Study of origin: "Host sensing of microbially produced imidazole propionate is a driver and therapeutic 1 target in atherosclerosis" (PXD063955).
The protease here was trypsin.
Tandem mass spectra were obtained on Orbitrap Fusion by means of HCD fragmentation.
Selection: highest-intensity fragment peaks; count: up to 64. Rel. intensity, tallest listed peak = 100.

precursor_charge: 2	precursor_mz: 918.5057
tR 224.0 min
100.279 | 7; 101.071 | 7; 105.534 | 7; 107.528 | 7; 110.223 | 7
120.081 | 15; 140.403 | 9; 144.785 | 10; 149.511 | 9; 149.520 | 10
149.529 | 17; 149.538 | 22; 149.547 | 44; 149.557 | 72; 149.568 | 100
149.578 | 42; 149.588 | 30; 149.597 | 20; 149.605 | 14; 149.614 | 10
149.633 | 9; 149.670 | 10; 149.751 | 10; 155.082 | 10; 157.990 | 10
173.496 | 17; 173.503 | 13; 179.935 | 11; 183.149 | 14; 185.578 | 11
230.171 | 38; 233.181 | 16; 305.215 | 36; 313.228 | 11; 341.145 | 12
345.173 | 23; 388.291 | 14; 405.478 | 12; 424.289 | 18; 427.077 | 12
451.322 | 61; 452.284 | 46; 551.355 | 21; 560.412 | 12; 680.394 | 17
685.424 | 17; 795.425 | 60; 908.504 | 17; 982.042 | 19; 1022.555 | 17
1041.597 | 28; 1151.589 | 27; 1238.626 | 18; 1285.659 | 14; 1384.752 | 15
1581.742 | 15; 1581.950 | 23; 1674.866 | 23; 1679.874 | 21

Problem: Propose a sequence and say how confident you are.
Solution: (tmtpro)-FVEDLNESFK(tmtpro)
Reliability: 99%

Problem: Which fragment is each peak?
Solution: y1 451.322, y3 685.424, y6 1041.597, y8 1285.659, y9 1384.752, b1 452.284, b2 551.355, b3 680.394, b4 795.425, b5 908.504, b6 1022.555, b7 1151.589, b8 1238.626, a1 424.289, imm F 120.081, tag ion 305.215

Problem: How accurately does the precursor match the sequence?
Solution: The theoretical value, m/z 918.5054, yields a relative error of +0.3 ppm.